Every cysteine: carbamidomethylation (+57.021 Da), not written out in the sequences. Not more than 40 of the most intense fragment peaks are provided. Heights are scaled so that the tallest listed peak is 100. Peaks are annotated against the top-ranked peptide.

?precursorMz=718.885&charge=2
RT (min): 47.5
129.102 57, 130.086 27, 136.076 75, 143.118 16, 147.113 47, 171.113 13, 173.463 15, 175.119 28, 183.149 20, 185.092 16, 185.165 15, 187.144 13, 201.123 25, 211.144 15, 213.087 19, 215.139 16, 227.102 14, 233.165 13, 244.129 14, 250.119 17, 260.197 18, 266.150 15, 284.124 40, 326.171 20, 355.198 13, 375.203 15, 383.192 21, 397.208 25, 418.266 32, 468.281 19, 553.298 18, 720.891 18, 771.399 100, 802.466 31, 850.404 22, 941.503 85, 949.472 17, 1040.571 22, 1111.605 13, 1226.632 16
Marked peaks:
147.113: y1+
260.197: y2+
418.266: y4+
802.466: y8+
244.129: b2+
129.102: y1-H2O+
130.086: y1-NH3+
227.102: b2-NH3+
136.076: imm Y
Putative peptide: KDDYLGIVDGTIK (confidence 90%)
PTMs: none
Intensity explained: 30%
Measured neutral mass: 1435.755 Da
Residues whose order the peaks leave open: K1-D2, D3-L5, G6-D9, G10-T11

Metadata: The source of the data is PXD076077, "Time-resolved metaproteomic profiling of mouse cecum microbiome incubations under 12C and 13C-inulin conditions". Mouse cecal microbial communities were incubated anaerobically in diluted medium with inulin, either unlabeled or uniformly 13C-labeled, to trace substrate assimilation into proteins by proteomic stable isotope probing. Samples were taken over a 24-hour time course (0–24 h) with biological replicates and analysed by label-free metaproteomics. Protease: trypsin. Mass spectrometer Orbitrap Fusion, fragmentation HCD.